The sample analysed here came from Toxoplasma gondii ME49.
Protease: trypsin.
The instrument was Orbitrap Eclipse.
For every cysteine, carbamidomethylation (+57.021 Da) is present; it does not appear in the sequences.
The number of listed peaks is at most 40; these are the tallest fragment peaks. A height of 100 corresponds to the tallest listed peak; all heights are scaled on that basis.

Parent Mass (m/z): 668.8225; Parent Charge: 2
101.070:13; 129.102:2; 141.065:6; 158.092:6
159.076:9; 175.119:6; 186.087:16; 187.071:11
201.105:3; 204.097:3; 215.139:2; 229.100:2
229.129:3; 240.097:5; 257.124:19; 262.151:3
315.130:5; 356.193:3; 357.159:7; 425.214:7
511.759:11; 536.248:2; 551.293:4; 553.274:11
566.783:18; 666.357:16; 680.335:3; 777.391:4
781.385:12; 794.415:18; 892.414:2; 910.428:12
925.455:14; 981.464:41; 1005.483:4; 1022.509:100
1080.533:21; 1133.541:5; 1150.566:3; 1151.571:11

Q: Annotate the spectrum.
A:
| m/z | ion |
|---|---|
| 1022.509 | y8 |
| 794.415 | y6 |
| 566.783 | y9-H2O^2+ |
| 666.357 | y5 |
| 925.455 | y7 |
| 101.070 | immonium Q |
| 553.274 | y4 |
| 511.759 | y8^2+ |
| 187.071 | b2 |
| 159.076 | a2 |
| 357.159 | internal QPM |
| 425.214 | y3 |
| 175.119 | y1 |
| 158.092 | y1-NH3 |
| 1133.541 | y9-NH3 |
| 315.130 | b3 |
| 777.391 | y6-NH3 |
| 1005.483 | y8-NH3 |
| 262.151 | y2 |
| 1150.566 | y9 |
| 201.105 | internal PM-CO |
| 229.100 | internal PM |
| 536.248 | y4-NH3 |

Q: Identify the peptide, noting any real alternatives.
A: GEQPMQLQYSR
Confidence: 99%
Probable co-eluting peptide: NAAVAETETFAGR (2+), giving b2 186.087, b3 257.124, b4 356.193, y5 551.293, y6 680.335, y7 781.385, y8 910.428, y9 981.464, y10 1080.533, y11 1151.571